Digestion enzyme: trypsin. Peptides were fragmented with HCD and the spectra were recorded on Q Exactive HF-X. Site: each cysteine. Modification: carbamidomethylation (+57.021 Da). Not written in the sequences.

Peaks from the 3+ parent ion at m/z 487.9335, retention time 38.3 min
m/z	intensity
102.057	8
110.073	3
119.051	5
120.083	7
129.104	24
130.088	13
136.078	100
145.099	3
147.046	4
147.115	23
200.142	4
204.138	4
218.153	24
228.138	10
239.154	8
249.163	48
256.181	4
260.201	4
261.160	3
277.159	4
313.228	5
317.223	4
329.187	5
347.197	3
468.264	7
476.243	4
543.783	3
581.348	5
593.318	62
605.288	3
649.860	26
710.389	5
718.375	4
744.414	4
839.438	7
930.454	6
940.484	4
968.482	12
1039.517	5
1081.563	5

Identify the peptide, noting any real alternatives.
YIVRPDIEEEAK [99%]

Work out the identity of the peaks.
Y immonium (136.078); y10(2+) (593.318); a2 (249.163); y11(2+) (649.860); y2 (218.153); y1-H2O (129.104); y1 (147.115); y1-NH3 (130.088); E immonium (102.057); internal VRPD (468.264); y8 (930.454); y3-H2O (329.187); b2 (277.159); y4 (476.243); b6 (744.414); internal VR (256.181); y2-H2O (200.142); y6 (718.375); y3 (347.197); y9(2+) (543.783); y5 (605.288)

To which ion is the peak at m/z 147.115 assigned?
The m/z 147.115 peak is y1, meaning the last residue (K), charge 1+.

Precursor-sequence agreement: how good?
The expected m/z is 487.9243, making the error +18.8 ppm.

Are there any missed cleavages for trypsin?
The peptide contains none.

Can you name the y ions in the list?
y1, y2, y3, y4, y5, y6, y8, y9, y10 and y11.